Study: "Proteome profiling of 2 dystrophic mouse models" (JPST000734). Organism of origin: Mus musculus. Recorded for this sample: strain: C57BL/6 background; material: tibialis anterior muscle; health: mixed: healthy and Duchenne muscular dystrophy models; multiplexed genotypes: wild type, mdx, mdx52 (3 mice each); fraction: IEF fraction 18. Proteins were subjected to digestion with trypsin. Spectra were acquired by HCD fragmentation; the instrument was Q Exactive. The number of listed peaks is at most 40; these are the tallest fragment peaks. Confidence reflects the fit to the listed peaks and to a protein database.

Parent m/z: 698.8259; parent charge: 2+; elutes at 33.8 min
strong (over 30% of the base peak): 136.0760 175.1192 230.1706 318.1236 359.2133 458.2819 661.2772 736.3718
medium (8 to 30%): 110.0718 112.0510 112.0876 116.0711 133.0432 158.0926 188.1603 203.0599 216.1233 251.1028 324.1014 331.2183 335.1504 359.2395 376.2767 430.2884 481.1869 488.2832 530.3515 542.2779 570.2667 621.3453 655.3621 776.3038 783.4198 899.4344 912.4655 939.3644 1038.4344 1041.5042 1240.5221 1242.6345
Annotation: 112.0876 = R-NH3 immonium, 133.0432 = C(cam) immonium, 136.0760 = Y immonium, 158.0926 = y(1)-NH3, 175.1192 = y(1), 230.1706 = tag ion, 318.1236 = y(2)-NH3, 324.1014 = internal YC[Carbamidomethyl], 331.2183 = a(1), 335.1504 = y(2), 359.2133 = b(1), 430.2884 = a(2), 458.2819 = b(2), 481.1869 = y(3)-NH3, 621.3453 = b(3), 661.2772 = y(4), 736.3718 = b(4), 776.3038 = y(5), 899.4344 = b(5), 939.3644 = y(6), 1038.4344 = y(7)
Leading candidate: [TMT6plex]-EVYDYYC[Carbamidomethyl]R (prob. 99%)
Modifications: a TMT 6/10/11-plex tag on the N-terminus and carbamidomethylation on C7 | Calculated mass: 1395.6332 Da | Precursor error: +2.9 ppm | Share of listed intensity explained: 76% | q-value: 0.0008 | Protein match: Titin (Ttn, A2ASS6) | Residues: 33452-33459 | Neutral mass: 1395.637 Da | Stretches of unproven order: none